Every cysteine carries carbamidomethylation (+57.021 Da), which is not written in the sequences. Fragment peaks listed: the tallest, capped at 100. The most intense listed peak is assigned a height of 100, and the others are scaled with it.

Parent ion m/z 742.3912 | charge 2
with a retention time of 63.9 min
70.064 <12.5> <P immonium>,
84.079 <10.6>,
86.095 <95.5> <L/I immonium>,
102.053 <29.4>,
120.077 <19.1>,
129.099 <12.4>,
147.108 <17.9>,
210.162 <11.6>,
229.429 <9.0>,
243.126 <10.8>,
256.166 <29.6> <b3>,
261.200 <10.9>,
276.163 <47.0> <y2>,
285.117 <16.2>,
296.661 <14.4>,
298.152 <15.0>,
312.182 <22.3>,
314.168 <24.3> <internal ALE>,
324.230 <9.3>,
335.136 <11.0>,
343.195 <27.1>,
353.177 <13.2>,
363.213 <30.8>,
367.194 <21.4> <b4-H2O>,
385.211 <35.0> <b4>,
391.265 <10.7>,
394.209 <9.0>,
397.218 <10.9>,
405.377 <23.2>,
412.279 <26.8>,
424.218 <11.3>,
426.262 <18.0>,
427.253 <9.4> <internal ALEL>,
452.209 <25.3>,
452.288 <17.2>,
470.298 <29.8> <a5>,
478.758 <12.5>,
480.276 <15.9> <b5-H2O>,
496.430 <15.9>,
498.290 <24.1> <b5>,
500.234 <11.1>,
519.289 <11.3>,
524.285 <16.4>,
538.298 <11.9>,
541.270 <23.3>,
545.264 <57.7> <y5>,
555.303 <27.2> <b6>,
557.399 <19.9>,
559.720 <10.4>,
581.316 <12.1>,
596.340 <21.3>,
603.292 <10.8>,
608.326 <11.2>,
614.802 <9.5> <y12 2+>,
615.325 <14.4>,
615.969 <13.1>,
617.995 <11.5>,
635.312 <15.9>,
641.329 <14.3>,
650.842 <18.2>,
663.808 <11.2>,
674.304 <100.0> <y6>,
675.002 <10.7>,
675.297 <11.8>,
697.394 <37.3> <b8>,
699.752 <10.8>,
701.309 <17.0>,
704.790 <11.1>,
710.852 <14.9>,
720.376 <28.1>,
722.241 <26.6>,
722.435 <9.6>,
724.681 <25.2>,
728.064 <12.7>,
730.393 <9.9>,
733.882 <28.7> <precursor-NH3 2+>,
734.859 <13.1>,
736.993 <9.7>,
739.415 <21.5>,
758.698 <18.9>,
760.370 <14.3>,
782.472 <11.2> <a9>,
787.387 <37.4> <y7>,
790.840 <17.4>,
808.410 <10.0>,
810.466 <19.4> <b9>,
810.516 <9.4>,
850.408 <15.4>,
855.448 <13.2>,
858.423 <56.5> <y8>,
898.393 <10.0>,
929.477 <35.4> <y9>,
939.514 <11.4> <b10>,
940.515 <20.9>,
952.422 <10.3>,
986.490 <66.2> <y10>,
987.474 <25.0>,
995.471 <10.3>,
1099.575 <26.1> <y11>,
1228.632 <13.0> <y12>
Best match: AALELGAALEPGDTR
Confidence: 0.99
Modifications: none
Calculated monoisotopic mass: 1482.7678 Da
Error: +0.0 ppm
Share of listed intensity explained: 44%
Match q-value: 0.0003
From protein: Protein SGT1 homolog (L484_014214, W9S0A6)
Position in protein: 91-105
Neutral mass: 1482.768 Da
Order taken from the database: A1-L3, P11-D13, T14-R15

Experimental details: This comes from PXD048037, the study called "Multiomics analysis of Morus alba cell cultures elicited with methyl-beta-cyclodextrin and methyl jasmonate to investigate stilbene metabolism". The material is from Morus alba. Conditions of this sample: material: suspension culture cells; extract: total protein, phenol extraction, tryptic digest. Digestion: trypsin. Peptides were fragmented with CID and the spectra were recorded on 6550 iFunnel Q-TOF LC/MS.